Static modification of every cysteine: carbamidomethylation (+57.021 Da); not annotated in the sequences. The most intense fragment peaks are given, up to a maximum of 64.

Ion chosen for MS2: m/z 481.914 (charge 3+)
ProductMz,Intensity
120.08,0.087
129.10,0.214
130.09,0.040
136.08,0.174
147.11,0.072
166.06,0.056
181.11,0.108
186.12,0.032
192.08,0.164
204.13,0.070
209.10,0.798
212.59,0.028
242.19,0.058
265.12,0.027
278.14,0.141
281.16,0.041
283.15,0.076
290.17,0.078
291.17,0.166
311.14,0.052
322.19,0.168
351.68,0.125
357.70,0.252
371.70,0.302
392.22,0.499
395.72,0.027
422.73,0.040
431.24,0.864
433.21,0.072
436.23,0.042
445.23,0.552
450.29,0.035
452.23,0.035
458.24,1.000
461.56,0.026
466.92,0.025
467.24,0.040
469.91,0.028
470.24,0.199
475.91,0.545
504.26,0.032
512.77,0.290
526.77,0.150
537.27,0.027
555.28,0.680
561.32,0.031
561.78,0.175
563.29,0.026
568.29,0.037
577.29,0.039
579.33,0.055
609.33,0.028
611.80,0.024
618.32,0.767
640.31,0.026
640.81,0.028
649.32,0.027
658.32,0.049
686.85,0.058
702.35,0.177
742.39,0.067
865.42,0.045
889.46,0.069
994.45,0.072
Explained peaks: 147.11 [y1 +K], 204.13 [y2 +G], 291.17 [y3 +S], 392.22 [y4 +T], 555.28 [y5 +Y], 278.14 [y5++], 702.35 [y6 +F], 351.68 [y6++], 865.42 [y7 +Y], 433.21 [y7++], 994.45 [y8 +E], 561.78 [y9++ +K], 618.32 [y10++ +I], 686.85 [y11++ +H], 458.24 [y11+++], 209.10 [b2 +AH], 322.19 [b3 +I], 450.29 [b4 +K], 579.33 [b5 +E], 290.17 [b5++], 742.39 [b6 +Y], 371.70 [b6++], 889.46 [b7 +F], 445.23 [b7++], 526.77 [b8++ +Y], 577.29 [b9++ +T], 649.32 [b11++ +SG], 129.10 [y1-H2O], 130.09 [y1-NH3], 186.12 [y2-H2O], 537.27 [y5-H2O], 561.32 [b5-H2O], 281.16 [b5-H2O++], 436.23 [b7-H2O++], 568.29 [b9-H2O++], 611.80 [b10-H2O++], 640.31 [b11-H2O++], 640.81 [b11-NH3++], 181.11 [a2], 475.91 [parent-H2O+++], 242.19 [internal IK], 265.12 [internal YT], 283.15 [internal YF-CO], 311.14 [internal YF], 120.08 [immonium F], 136.08 [immonium Y]
Ranked matches:
1) AHIKEYFYTSGK (prob. 0.99)
Modifications: none
Chemical formula: C68H98N16O19
Calculated monoisotopic mass: 1442.7194 Da
Intensity explained: 79%
Cleavages seen: 11 of 11
Precursor neutral mass: 1442.720 Da

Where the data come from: Sample details: run type: standard. Note that fragmentation was by HCD. Material: synthetic peptides.